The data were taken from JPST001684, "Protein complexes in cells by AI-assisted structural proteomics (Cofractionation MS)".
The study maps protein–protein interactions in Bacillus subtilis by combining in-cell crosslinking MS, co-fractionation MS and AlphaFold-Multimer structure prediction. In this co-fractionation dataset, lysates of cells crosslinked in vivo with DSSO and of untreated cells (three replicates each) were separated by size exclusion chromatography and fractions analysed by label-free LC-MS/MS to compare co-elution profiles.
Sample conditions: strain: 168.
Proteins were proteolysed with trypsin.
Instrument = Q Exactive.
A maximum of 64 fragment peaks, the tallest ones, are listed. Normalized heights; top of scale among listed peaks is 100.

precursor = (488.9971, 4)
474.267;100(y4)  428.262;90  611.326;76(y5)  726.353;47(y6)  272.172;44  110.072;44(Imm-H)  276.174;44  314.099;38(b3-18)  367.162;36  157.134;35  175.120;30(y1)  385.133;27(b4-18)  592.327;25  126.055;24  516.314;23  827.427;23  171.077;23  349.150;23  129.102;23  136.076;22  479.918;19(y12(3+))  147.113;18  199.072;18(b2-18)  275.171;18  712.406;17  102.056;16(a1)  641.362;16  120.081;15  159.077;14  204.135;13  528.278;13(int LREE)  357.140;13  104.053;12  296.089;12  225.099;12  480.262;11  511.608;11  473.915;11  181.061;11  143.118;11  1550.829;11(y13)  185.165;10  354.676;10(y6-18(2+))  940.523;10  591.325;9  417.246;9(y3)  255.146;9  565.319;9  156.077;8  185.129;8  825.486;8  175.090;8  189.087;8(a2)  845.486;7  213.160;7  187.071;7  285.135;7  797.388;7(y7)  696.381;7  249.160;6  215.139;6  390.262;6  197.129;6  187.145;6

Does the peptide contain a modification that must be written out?
Yes: deamidation on N12.

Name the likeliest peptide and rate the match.
1. ESDAILREEIAN[Deamidated]HGLER | 0.99